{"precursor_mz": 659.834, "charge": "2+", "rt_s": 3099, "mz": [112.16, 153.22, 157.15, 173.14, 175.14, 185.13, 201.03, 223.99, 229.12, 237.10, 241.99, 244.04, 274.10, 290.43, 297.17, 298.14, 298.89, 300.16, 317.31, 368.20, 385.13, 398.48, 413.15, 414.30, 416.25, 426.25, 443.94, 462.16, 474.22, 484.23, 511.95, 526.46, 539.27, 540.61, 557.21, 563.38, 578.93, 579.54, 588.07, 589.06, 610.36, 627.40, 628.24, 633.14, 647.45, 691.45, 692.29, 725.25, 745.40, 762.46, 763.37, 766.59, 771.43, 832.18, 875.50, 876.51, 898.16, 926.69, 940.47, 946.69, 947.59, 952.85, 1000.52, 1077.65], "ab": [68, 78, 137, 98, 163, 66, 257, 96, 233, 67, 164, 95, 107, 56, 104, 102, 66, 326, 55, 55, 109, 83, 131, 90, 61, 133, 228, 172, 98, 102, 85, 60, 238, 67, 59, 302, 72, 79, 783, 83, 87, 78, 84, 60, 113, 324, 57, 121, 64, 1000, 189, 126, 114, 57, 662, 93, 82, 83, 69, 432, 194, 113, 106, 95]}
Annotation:
175.14,y(1) +R
274.10,y(2) +V
462.16,y(4) +GM
563.38,y(5) +T
691.45,y(6) +Q
762.46,y(7) +A
875.50,y(8) +L
946.69,y(9) +A
1077.65,y(10) +M
588.07,y(11)(2+) +P
241.99,b(3) +GSP
557.21,b(6) +MAL
628.24,b(7) +A
157.15,y(1)-H2O
745.40,y(7)-NH3
578.93,y(11)-H2O(2+)
223.99,b(3)-H2O
426.25,b(5)-H2O
610.36,b(7)-H2O
416.25,a(5)
539.27,b(6)-H2O or y(10)(2+)
692.29,y(6) 13C
763.37,y(7) 13C
876.51,y(8) 13C
947.59,y(9) 13C
Candidates, best first:
- GSPMALAQTGMVR [99%]
Modified residues: none
Monoisotopic mass: 1317.6533 Da
Explained intensity: 59%
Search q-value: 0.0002
Order taken from the database: G1-S2, G10-M11

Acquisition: The biological source of the sample is Methylorubrum extorquens PA1. Sample details: strain: PA1; material: bacterial cells. The proteins had been digested by trypsin. Instrument: Orbitrap Fusion, HCD. Fragment tolerance: 0.5 m/z.